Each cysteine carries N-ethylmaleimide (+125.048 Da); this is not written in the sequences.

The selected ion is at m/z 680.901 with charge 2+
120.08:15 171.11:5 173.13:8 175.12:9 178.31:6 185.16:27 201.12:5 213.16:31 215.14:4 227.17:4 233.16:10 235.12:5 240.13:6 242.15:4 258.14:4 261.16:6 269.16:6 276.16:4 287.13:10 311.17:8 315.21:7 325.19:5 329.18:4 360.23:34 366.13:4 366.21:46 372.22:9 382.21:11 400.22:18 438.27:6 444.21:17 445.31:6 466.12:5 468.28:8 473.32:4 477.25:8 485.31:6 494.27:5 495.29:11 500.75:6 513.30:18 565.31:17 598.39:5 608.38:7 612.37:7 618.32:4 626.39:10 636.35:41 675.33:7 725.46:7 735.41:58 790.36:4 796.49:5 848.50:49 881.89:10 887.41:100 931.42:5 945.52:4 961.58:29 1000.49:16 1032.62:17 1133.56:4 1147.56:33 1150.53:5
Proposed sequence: LGSAALLVAAQPHL (prob. 0.99)
Mods: none; Calculated mass: 1359.7874 Da; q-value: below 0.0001; Measured neutral mass: 1359.787 Da; Termini: one end was not made by the enzyme; Order not shown by the fragments: L1-G2, H13-L14
Peak assignments: 171.11 is b2 | 185.16 is int LV-CO | 213.16 is int LV | 227.17 is int LL | 235.12 is int PH | 240.13 is b3-H2O | 242.15 is int VAA | 258.14 is b3 | 269.16 is y2 | 287.13 is int GSAA | 311.17 is b4-H2O | 329.18 is b4 | 366.21 is y3 | 372.22 is a5 | 382.21 is b5-H2O | 400.22 is b5 | 477.25 is y4-NH3 | 485.31 is a6 | 494.27 is y4 | 495.29 is b6-H2O | 513.30 is b6 | 565.31 is y5 | 598.39 is a7 | 608.38 is b7-H2O | 626.39 is b7 | 636.35 is y6 | 725.46 is b8 | 735.41 is y7 | 796.49 is b9 | 848.50 is y8 | 961.58 is y9 | 1032.62 is y10

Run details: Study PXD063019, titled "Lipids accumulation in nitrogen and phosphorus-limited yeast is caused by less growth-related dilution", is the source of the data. The study's record names Yarrowia lipolytica and Rhodotorula toruloides. Sample conditions: strain: IFO0880; material: cells; method: label-free data-dependent acquisition, Orbitrap Fusion Lumos. Digestion: trypsin. The fragmentation method was HCD.